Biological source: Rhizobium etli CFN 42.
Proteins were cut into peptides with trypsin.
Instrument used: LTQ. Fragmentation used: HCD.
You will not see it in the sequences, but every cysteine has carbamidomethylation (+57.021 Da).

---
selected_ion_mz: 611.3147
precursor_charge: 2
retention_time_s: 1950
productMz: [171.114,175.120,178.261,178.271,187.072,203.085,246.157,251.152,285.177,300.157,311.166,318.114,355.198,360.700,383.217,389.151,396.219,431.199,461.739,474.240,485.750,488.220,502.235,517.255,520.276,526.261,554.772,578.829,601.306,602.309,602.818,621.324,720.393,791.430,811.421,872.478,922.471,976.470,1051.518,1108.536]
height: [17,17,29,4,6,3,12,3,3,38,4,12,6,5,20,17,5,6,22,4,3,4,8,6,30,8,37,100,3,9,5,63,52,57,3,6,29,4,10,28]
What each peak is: {"b2": 171.114, "y1": 175.120, "int GE": 187.072, "int MA": 203.085, "y2": 246.157, "b3": 300.157, "y5++": 311.166, "int GEM": 318.114, "y6++": 360.700, "y3": 383.217, "int GEMA": 389.151, "y7++": 396.219, "b4": 431.199, "y8++": 461.739, "a5": 474.240, "b5": 502.235, "y9-H2O++": 517.255, "y4": 520.276, "y9++": 526.261, "y10++": 554.772, "b6": 601.306, "precursor-H2O++": 602.309, "y5": 621.324, "y6": 720.393, "y7": 791.430, "y8": 922.471, "b9": 976.470, "y9": 1051.518, "y10": 1108.536}
Top candidate: IGEMAVTHHAR
Reliability: very high, 99%
Modified residues: none
Formula: C51H84N18O15S
Precursor error: +5.3 ppm
Intensity explained: 76%
Cleavages seen: 10 of 10
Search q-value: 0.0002
Source protein: Probable glycosyltransferase protein (RHE_CH01319, Q2KAL2)
Protein positions: 209-219
Precursor neutral mass: 1220.615 Da